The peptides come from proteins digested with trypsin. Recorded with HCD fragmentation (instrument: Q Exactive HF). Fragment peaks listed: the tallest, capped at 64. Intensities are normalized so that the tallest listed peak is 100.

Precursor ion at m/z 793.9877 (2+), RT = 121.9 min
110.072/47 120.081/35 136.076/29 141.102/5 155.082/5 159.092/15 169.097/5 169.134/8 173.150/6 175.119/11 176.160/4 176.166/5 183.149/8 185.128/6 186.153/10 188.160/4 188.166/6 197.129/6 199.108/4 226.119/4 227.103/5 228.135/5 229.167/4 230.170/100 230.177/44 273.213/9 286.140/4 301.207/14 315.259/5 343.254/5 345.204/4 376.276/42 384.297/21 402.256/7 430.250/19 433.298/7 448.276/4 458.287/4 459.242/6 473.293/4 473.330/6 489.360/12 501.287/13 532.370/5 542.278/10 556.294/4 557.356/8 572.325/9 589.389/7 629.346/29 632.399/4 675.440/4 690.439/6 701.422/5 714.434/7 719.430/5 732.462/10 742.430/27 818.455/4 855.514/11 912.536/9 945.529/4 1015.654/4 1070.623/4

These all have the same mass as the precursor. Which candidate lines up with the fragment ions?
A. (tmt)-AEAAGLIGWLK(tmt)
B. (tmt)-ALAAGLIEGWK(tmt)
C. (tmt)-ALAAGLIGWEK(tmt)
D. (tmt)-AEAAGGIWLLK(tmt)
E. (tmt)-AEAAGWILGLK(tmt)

The peptide is (tmt)-AEAAGLIGWLK(tmt) (A). b and y ions with a match: 13 for A, 2 for B, 2 for C, 8 for D and 8 for E.

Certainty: 99%
Assigned peaks: 159.092 is W immonium; 230.170 is tag ion; 273.213 is a1; 301.207 is b1; 376.276 is y1; 402.256 is a2; 430.250 is b2; 473.293 is a3; 489.360 is y2; 501.287 is b3; 572.325 is b4; 629.346 is b5; 675.440 is y3; 714.434 is a6; 732.462 is y4; 742.430 is b6; 855.514 is b7; 912.536 is b8; 1015.654 is y7